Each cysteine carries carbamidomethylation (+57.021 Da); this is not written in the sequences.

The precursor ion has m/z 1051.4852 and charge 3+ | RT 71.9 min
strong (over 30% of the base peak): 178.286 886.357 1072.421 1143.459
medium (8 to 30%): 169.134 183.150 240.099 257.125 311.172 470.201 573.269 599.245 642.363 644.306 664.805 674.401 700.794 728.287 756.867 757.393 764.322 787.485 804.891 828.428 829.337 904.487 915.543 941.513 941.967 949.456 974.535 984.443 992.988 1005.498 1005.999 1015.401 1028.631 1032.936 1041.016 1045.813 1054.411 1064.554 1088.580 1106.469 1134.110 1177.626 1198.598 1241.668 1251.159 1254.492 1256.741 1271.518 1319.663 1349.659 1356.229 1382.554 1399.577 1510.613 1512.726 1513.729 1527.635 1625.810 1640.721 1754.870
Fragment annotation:
1177.626,y11
1512.726,y14
756.867,y14^2
1625.810,y15
1527.635,b12
1640.721,b13
804.891,y15-NH3^2
1510.613,b12-NH3
1045.813,precursor-NH3^3
1513.729,y14 isotope
Interpretation: IAQMCLCEFCVDITSM[Oxidation]KVAERTGSSDK - toss-up, 60%

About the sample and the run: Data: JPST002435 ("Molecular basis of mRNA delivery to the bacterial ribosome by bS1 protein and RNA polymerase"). Organism: Escherichia coli. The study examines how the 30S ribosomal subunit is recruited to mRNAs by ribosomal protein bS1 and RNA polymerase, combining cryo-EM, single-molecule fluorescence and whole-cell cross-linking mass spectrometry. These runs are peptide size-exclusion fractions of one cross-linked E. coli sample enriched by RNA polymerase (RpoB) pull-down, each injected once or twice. Experimental condition: fraction: peptide SEC fraction 6. Cleavage enzyme: trypsin. Instrument used: Orbitrap Fusion Lumos. Fragmentation used: HCD.